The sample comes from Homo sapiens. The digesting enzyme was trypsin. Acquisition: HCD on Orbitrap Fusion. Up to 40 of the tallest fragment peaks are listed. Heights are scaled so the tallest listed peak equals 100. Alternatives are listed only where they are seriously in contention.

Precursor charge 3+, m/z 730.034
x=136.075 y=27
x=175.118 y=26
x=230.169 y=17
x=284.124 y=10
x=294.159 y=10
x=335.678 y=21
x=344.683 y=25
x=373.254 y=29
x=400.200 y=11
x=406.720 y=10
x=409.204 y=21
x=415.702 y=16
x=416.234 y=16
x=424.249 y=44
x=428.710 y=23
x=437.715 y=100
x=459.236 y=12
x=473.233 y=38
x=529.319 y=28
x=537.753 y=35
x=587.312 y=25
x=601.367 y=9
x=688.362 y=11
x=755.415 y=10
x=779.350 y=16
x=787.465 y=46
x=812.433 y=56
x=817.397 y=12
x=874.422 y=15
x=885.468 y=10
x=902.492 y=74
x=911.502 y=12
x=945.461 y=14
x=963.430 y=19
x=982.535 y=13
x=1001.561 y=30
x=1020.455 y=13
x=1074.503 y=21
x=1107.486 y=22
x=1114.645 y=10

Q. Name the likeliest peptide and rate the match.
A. [+229.1629]-ADLPEGVAVSGPSPAEFC[+57.0215]R (prob. 99%)

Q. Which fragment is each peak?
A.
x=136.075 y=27 ?
x=175.118 y=26 y1
x=230.169 y=17 whole tag
x=284.124 y=10 internal-PEG
x=294.159 y=10 ?
x=335.678 y=21 ?
x=344.683 y=25 ?
x=373.254 y=29 ?
x=400.200 y=11 ?
x=406.720 y=10 ?
x=409.204 y=21 ?
x=415.702 y=16 ?
x=416.234 y=16 b2
x=424.249 y=44 ?
x=428.710 y=23 ?
x=437.715 y=100 ?
x=459.236 y=12 ?
x=473.233 y=38 ?
x=529.319 y=28 b3
x=537.753 y=35 ?
x=587.312 y=25 ?
x=601.367 y=9 ?
x=688.362 y=11 ?
x=755.415 y=10 b5
x=779.350 y=16 y6
x=787.465 y=46 ?
x=812.433 y=56 b6
x=817.397 y=12 ?
x=874.422 y=15 ?
x=885.468 y=10 ?
x=902.492 y=74 ?
x=911.502 y=12 b7
x=945.461 y=14 ?
x=963.430 y=19 y8
x=982.535 y=13 b8
x=1001.561 y=30 ?
x=1020.455 y=13 y9
x=1074.503 y=21 ?
x=1107.486 y=22 y10
x=1114.645 y=10 ?

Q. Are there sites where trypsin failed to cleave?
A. It has none.